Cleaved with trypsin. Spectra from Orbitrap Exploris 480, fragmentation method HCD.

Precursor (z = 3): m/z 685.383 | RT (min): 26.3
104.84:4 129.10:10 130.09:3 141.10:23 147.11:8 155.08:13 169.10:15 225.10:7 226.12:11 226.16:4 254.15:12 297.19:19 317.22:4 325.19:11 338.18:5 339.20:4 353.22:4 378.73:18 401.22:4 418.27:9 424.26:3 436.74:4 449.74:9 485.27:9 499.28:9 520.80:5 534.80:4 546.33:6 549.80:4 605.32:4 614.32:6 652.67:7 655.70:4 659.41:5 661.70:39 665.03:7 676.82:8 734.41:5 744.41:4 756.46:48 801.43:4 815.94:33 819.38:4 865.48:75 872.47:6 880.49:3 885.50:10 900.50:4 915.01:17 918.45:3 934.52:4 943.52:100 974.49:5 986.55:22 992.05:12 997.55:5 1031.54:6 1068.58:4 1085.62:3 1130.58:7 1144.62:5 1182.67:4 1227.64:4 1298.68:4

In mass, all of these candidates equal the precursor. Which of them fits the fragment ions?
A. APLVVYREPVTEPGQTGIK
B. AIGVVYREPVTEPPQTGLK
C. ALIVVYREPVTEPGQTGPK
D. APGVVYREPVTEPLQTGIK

Answer D: APGVVYREPVTEPLQTGIK. b and y ions that find a matching peak: 7 for A, 5 for B, 4 for C and 26 for D.

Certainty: 99%
Labelled peaks: y1 at 147.11 | y3 at 317.22 | y4 at 418.27 | y5 at 546.33 | y6 at 659.41 | y7 at 756.46 | y7 2+ at 378.73 | y8 at 885.50 | y9 at 986.55 | y10 at 1085.62 | y11 at 1182.67 | y13 2+ at 734.41 | y14 2+ at 815.94 | y15 2+ at 865.48 | y16 2+ at 915.01 | y17 2+ at 943.52 | y18 2+ at 992.05 | y18 3+ at 661.70 | b2 at 169.10 | b3 at 226.12 | b4 at 325.19 | b5 at 424.26 | b8 at 872.47 | b8 2+ at 436.74 | b10 at 1068.58 | b10 2+ at 534.80 | b12 at 1298.68 | y1-H2O at 129.10 | y1-NH3 at 130.09 | y17-H2O 2+ at 934.52 | a2 at 141.10 | a4 at 297.19 | int PG at 155.08 | int PGV at 254.15 | int PLQ at 339.20 | int PGVV at 353.22